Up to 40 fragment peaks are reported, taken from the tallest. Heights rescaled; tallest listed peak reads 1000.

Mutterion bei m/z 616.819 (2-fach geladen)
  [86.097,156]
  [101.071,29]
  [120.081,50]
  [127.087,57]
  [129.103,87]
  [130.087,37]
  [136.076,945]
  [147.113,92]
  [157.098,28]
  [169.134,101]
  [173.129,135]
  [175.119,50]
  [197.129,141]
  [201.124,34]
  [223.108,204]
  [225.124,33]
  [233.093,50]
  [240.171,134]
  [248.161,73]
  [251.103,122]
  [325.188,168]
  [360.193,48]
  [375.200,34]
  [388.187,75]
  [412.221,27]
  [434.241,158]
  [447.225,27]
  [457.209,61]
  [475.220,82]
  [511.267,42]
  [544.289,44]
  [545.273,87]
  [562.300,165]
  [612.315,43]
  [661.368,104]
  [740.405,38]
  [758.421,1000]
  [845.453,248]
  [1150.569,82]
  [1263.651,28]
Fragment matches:
86.097  immonium L/I
101.071  immonium Q
129.103  y1-H2O
130.087  y1-NH3
136.076  immonium Y
147.113  y1
197.129  a2
223.108  internal-YS-CO
225.124  b2
233.093  internal-YS-H2O
248.161  y2
251.103  internal-YS
325.188  internal-PVQ
360.193  a3
388.187  b3
412.221  internal-SPVQ
434.241  y3
447.225  a4
457.209  b4-H2O
475.220  b4
511.267  internal-PVQW
544.289  y4-H2O
545.273  y4-NH3
562.300  y4
612.315  internal-PVQWT
661.368  y5
740.405  y6-H2O
758.421  y6
845.453  y7
Top candidate: [Gln->pyro-Glu]-QLYSPVQWTK, confident
Modifications: cyclisation to pyroglutamate on the N-terminus; Calculated monoisotopic mass: 1231.6237 Da; Bonds covered: 8 of 9; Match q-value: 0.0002; Observed mass: 1231.623 Da

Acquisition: Sample species: Enterobacter cloacae. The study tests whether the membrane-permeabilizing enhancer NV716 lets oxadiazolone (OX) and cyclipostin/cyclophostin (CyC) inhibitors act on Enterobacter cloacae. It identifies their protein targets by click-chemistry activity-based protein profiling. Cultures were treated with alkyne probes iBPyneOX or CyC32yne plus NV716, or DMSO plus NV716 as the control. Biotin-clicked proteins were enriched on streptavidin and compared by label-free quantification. Recorded for this sample: strain: ATCC 23355; material: cell lysate; extract: streptavidin enrichment of click-labelled proteins. Digestion protease: trypsin. Instrument | Q Exactive Plus. The peak lists were processed by MaxQuant, which moves fragments of known charge to their 1+ m/z.